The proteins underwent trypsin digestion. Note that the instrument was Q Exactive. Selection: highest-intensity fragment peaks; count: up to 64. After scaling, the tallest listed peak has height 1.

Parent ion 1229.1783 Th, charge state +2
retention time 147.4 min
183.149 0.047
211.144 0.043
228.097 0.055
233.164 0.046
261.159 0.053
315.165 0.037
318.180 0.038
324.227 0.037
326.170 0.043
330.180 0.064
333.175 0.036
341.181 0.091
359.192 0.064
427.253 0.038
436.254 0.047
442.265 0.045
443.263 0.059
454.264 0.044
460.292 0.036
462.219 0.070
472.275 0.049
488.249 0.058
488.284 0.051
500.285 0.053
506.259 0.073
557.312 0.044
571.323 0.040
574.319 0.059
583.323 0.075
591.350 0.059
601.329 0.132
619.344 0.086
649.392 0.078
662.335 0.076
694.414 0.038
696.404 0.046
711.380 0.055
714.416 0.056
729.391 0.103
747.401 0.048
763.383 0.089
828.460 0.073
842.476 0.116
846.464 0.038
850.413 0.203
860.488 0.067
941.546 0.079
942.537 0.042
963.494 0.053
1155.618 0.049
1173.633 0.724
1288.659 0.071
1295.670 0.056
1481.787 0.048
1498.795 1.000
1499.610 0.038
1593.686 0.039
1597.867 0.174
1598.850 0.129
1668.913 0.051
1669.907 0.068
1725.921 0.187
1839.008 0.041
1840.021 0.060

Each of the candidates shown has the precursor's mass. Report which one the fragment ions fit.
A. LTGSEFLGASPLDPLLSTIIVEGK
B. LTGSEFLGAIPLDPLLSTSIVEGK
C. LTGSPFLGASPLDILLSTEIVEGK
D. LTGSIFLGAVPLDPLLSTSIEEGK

D; LTGSIFLGAVPLDPLLSTSIEEGK.

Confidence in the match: high, 99%
Interpreted peaks:
1498.795: y14
1173.633: y11
850.413: y8
1725.921: y17
1597.867: y15
601.329: b6-18
842.476: b9-18
341.181: b4-18
763.383: y7
619.344: b6
941.546: b10-18
649.392: int(PLDPLL)
662.335: y6
1288.659: y12
462.219: y4
1669.907: y16 isotope
860.488: b9
359.192: b4
1840.021: y18 isotope
591.350: a6
714.416: b7-18
261.159: int(IF)
963.494: y9
1668.913: y16
472.275: b5
1155.618: y11-18
183.149: int(PL-28)
233.164: int(IF-28)
454.264: b5-18
211.144: int(PL)
326.170: int(PLD)
1839.008: y18
318.180: int(FLG)
324.227: int(PLL)
315.165: y3-18
333.175: y3